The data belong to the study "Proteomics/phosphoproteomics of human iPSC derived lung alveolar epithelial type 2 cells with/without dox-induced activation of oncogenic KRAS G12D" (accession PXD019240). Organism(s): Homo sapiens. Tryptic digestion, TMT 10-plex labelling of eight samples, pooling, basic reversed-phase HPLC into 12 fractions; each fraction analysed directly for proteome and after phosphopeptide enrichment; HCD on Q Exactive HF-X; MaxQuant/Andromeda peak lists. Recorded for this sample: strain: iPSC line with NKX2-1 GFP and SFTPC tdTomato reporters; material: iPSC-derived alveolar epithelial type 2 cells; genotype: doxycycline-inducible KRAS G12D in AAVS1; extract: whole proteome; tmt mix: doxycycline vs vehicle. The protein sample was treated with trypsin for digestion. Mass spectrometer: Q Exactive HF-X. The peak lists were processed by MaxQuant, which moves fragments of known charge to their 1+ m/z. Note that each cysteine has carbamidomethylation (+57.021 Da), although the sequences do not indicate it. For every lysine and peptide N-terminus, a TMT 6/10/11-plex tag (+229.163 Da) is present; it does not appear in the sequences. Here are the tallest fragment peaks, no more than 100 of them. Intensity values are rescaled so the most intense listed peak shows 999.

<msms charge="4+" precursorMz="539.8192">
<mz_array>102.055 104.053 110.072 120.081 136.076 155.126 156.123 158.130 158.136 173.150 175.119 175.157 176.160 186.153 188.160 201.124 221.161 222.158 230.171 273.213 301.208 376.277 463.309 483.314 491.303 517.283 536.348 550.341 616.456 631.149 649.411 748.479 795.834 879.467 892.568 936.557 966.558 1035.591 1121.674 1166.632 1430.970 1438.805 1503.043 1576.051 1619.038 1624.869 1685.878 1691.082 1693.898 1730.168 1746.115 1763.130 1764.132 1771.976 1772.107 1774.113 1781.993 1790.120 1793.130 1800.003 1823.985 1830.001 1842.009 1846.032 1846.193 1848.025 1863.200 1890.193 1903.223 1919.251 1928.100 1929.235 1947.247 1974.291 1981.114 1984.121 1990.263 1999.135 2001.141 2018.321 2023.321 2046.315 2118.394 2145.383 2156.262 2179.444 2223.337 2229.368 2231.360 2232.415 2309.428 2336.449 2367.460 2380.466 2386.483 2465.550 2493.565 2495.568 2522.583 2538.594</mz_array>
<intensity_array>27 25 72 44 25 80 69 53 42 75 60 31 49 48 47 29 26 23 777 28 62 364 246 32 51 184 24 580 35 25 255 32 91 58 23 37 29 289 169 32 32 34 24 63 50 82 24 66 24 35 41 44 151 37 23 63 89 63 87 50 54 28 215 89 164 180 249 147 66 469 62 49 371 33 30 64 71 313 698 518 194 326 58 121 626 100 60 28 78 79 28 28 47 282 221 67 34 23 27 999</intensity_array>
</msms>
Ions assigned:
- 102.055: imm E
- 104.053: imm M
- 120.081: imm F
- 230.171: whole tag
- 376.277: y1
- 491.303: y2
- 616.456: a2
- 1035.591: b5
- 1121.674: y6
- 1166.632: b6
- 2156.262: prec
Proposed sequence: GKFEDMAKADK
Certainty: 90%
Not ruled out: none in contention
Modified residues: only the fixed ones
Chemical formula: C85[13C]16H166N18[15N]4O26S
Calculated mass: 2155.2483 Da
Precursor mass error: -0.3 ppm
Explained intensity: 19%
Bond coverage: 4 of 10
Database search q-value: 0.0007
Measured neutral mass: 2155.248 Da